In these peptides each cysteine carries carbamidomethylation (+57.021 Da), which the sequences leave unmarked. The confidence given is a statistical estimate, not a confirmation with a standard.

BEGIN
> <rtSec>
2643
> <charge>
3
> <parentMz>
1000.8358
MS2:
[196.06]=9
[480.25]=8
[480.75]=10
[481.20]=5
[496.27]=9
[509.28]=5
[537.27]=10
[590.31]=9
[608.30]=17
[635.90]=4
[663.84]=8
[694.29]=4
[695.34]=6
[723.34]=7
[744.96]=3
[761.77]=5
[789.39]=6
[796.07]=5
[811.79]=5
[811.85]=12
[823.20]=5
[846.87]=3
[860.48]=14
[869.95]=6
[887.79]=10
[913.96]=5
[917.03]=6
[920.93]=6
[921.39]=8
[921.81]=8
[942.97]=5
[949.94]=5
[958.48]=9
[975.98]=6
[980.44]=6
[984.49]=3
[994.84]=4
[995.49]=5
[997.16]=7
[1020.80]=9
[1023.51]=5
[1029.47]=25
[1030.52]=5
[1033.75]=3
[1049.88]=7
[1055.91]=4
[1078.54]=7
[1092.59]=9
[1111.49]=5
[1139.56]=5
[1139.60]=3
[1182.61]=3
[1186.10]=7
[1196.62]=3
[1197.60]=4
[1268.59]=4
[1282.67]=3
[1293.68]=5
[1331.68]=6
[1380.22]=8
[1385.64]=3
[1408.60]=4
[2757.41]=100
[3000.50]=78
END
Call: GADPPVADVSIESAQGVDLSPLSALDPSHR
Certainty: 60%
Observed mass: 2999.486 Da
Peaks accounted for: 496.27 = y4 | 1092.59 = y10 | 590.31 = y11^2 | 1139.60 = y22^2 | 2757.41 = y27 | 537.27 = b6 | 608.30 = b7 | 723.34 = b8 | 509.28 = a6 | 695.34 = a8 | 994.84 = precursor-18^3 | 3000.50 = precursor | 480.25 = int. PPVAD

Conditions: Sample: Caulobacter vibrioides NA1000. Proteins were subjected to digestion with trypsin. The instrument in this experiment was timsTOF Pro.